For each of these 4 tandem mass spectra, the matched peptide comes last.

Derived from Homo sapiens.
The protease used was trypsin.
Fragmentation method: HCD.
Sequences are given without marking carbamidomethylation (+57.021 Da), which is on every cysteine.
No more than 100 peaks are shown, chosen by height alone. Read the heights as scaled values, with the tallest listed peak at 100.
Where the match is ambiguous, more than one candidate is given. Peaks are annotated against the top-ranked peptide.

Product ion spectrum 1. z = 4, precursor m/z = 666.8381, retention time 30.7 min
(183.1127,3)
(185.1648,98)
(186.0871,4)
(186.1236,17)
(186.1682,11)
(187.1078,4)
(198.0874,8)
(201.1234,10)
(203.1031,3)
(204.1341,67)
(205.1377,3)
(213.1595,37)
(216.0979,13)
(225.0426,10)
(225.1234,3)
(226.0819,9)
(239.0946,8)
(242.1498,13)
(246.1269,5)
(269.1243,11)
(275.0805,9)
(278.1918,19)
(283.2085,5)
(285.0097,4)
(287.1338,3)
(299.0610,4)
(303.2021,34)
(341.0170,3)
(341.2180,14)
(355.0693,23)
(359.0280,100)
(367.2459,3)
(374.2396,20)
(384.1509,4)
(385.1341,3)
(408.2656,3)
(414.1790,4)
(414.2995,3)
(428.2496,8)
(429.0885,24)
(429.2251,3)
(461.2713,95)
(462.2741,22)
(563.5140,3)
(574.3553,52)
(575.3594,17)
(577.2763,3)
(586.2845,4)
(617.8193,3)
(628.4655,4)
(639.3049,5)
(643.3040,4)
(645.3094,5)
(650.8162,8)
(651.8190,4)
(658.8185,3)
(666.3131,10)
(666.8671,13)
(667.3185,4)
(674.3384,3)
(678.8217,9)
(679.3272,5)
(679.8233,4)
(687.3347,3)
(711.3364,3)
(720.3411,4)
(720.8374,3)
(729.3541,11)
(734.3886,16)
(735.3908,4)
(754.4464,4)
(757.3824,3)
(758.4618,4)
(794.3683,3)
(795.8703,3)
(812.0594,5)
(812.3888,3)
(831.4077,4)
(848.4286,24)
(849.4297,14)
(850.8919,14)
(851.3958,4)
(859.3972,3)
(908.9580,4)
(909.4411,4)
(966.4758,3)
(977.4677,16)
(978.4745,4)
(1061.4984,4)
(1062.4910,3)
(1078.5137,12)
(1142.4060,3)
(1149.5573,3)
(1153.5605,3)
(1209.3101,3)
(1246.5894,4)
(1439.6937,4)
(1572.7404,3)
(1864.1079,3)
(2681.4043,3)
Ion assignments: 185.1648 = a2, 461.2713 = y5, 204.1341 = y2, 574.3553 = y6, 213.1595 = b2, 303.2021 = y3, 848.4286 = y8, 462.2741 = y5 13C, 374.2396 = y4, 186.1236 = y2-H2O, 575.3594 = y6 13C, 734.3886 = y7, 977.4677 = y9, 849.4297 = y8 13C, 341.2180 = b3, 242.1498 = internal-IQ, 216.0979 = internal-QS, 1078.5137 = y10, 186.1682 = a2 13C, 269.1243 = internal-QSA-H2O, 201.1234 = internal-IS, 275.0805 = internal-NC, 428.2496 = b4, 198.0874 = internal-QS-H2O, 909.4411 = y17-NH3^2, 187.1078 = y2-NH3, 978.4745 = y9 13C, 186.0871 = internal-NA, 1061.4984 = y10-NH3, 831.4077 = y8-NH3, 735.3908 = y7 13C, 183.1127 = internal-IS-H2O, 287.1338 = internal-QSA, 1149.5573 = y11, 205.1377 = y2 13C, 794.3683 = y15-H2O^2
Rank 1: VIQSADSKTKENVNATENCISAVGK selected as M+1
Reliability: 0.90

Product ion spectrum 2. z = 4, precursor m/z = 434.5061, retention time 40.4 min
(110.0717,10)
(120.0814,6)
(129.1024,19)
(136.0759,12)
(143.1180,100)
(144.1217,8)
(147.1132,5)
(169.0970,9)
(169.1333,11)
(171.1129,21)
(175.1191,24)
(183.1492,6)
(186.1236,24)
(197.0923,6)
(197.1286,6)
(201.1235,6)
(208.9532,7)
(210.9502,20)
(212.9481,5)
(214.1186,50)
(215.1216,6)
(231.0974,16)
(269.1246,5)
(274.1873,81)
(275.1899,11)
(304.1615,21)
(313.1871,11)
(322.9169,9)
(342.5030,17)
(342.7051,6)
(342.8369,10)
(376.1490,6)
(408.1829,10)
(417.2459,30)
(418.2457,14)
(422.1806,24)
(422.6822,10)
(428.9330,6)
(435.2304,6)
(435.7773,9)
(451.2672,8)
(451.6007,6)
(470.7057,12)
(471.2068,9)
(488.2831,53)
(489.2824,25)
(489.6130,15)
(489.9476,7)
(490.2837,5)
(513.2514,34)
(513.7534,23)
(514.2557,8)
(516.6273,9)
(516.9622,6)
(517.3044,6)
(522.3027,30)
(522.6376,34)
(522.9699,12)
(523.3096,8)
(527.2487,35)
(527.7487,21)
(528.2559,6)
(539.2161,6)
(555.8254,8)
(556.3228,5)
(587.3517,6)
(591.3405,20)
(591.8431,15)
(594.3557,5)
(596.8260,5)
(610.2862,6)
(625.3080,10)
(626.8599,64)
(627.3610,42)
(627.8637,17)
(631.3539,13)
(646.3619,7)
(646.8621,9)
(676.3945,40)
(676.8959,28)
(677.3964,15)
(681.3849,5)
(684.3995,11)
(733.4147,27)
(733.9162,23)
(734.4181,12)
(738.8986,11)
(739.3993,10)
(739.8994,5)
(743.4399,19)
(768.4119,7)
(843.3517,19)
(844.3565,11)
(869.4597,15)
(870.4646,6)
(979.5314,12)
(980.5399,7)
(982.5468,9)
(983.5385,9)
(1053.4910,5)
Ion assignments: 143.1180 = a2, 274.1873 = y2, 626.8599 = y11^2, 627.3610 = y11^2 13C, 676.3945 = y12^2, 522.6376 = y14^3 13C, 522.3027 = y14^3, 676.8959 = y12^2 13C, 733.4147 = y13^2, 175.1191 = y1, 733.9162 = y13^2 13C, 171.1129 = b2, 591.3405 = y10^2, 627.8637 = y11^2 13C2, 869.4597 = y7, 677.3964 = y12^2 13C2, 591.8431 = y10^2 13C, 631.3539 = y5, 522.9699 = y14^3 13C2, 734.4181 = y13^2 13C2, 275.1899 = y2 13C, 313.1871 = internal-VNV, 110.0717 = immonium H, 982.5468 = y8, 555.8254 = y9^2, 144.1217 = a2 13C, 451.2672 = y12^3, 768.4119 = y6, 517.3044 = y4, 451.6007 = y12^3 13C, 870.4646 = y7 13C, 556.3228 = y9^2 13C
Rank 1: GLVNVAAKLTHNKDVR
Reliability: 0.99

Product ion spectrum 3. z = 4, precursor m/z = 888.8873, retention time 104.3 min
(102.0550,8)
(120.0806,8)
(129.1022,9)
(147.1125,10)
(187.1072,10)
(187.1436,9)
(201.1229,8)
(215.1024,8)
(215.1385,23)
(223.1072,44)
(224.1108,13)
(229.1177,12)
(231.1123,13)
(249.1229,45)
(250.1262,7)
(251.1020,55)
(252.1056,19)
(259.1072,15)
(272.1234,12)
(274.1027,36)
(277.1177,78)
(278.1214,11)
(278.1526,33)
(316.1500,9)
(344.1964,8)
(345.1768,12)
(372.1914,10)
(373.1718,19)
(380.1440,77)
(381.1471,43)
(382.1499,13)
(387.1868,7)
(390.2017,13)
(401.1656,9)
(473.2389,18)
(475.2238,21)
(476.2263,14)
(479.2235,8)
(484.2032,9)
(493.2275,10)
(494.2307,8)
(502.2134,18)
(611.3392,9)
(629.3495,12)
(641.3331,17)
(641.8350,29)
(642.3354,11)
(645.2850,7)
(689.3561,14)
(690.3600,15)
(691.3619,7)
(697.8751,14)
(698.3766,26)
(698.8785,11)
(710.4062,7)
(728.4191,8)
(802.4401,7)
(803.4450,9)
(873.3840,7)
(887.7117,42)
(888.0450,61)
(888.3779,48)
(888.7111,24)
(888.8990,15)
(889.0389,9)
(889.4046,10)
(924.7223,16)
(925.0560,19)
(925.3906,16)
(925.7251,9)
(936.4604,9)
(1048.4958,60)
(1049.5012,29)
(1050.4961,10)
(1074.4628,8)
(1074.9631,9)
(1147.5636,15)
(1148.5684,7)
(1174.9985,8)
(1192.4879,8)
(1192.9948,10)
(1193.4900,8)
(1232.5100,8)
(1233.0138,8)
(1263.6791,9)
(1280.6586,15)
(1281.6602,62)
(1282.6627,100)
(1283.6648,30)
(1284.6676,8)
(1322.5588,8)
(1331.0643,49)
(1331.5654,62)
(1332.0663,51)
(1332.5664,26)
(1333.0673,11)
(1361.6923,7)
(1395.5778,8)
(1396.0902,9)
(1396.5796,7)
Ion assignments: 277.1177 = b2, 249.1229 = a2, 274.1027 = internal-TGD, 278.1526 = y2, 373.1718 = internal-TGDV, 473.2389 = b4-H2O, 259.1072 = b2-H2O, 390.2017 = b3, 272.1234 = internal-GDV, 278.1214 = b2 13C, 147.1125 = y1, 372.1914 = b3-H2O, 1074.9631 = y18^2 13C, 129.1022 = y1-H2O, 401.1656 = internal-GDVE, 1074.4628 = y18^2, 102.0550 = a1, 120.0806 = immonium F, 250.1262 = a2 13C, 387.1868 = internal-EEK, 645.2850 = b6-H2O, 873.3840 = y15^2
Rank 1: EFITGDVEPTDAESEWHSENEEEEKLAGDMK selected as M+1
Reliability: 0.90

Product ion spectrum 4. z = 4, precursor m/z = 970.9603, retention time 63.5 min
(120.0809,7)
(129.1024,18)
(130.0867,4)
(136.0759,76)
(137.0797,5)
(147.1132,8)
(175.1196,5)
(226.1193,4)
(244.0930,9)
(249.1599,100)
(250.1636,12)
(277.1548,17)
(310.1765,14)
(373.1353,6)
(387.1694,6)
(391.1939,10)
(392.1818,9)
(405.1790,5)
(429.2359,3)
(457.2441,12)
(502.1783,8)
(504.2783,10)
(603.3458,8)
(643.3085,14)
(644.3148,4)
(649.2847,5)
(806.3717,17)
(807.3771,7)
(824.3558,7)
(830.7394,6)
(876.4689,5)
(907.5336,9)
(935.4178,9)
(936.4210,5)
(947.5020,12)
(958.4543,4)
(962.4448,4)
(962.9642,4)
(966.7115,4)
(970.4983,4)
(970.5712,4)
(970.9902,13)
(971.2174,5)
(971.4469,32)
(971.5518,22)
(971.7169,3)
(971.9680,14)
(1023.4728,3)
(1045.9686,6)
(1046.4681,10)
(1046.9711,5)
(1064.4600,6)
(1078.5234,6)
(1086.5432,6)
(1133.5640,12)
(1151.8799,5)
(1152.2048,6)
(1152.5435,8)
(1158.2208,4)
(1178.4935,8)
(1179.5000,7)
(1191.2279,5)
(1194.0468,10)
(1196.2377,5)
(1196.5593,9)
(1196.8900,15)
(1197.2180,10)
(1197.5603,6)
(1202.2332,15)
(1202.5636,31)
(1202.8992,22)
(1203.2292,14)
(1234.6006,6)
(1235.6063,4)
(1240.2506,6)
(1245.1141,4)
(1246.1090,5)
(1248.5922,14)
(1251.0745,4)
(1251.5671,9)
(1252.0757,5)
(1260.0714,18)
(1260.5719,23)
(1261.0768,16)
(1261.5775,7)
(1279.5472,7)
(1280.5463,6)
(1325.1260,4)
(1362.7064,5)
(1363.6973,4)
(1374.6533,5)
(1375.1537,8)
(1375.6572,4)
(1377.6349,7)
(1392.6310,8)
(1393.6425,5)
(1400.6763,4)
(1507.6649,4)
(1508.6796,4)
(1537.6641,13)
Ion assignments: 249.1599 = a2, 136.0759 = immonium Y, 1202.5636 = y29^3 13C, 1260.5719 = y20^2 13C, 1202.8992 = y29^3 13C2, 1260.0714 = y20^2, 129.1024 = y1-H2O, 277.1548 = b2, 806.3717 = y6, 1261.0768 = y20^2 13C2, 1202.2332 = y29^3, 1203.2292 = y29^3 13C3, 643.3085 = y5, 310.1765 = y2, 1133.5640 = b9, 250.1636 = a2 13C, 457.2441 = y3, 244.0930 = internal-DQ, 935.4178 = y7, 392.1818 = b3, 1251.5671 = y20-NH3^2, 1375.1537 = y22^2 13C, 147.1132 = y1, 502.1783 = internal-DQEE, 120.0809 = immonium F, 807.3771 = y6 13C, 1261.5775 = y20^2 13C3, 1064.4600 = y8, 1234.6006 = b10, 373.1353 = internal-DQE, 936.4210 = y7 13C, 1252.0757 = y20-NH3^2 13C, 137.0797 = immonium Y 13C, 649.2847 = b5, 1374.6533 = y22^2, 1362.7064 = b11, 1191.2279 = b29^3, 1235.6063 = b10 13C, 644.3148 = y5 13C, 130.0867 = y1-NH3, 1375.6572 = y22^2 13C2, 966.7115 = precursor-NH3^4, 1251.0745 = y20-H2O^2
Rank 1: YIDQEELNKTKPIWTRNTEDITQEEYGEFYK
Reliability: 0.90